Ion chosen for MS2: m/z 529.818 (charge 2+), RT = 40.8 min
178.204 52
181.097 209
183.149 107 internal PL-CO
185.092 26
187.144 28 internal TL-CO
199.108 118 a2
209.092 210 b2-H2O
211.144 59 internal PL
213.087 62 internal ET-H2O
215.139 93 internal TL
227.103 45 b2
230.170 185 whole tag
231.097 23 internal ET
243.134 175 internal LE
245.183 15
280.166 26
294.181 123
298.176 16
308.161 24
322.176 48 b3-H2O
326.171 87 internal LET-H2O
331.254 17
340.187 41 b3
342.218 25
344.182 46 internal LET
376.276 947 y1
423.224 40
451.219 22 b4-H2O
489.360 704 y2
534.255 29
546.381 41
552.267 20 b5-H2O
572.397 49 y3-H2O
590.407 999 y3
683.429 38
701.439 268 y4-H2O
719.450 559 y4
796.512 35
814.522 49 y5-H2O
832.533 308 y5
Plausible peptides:
1. EPLETLK[TMT6plex] (0.99)
Modifications: a TMT 6/10/11-plex tag on K7
Explained intensity: 88%
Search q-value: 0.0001
Observed mass: 1057.621 Da

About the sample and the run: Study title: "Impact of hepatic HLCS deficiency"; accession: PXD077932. The biological source of the sample is Mus musculus. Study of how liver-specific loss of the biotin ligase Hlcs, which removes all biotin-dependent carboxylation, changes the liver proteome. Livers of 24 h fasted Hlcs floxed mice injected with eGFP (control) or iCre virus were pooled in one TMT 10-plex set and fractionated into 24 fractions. Sample details: run type: fraction series; material: liver; genotype: Hlcs floxed; time: 24 h fasted; tmt mix: eGFP-injected control and iCre-injected Hlcs liver knockout; fraction: 9. The digestion used trypsin. Instrument: Orbitrap Fusion Lumos, HCD.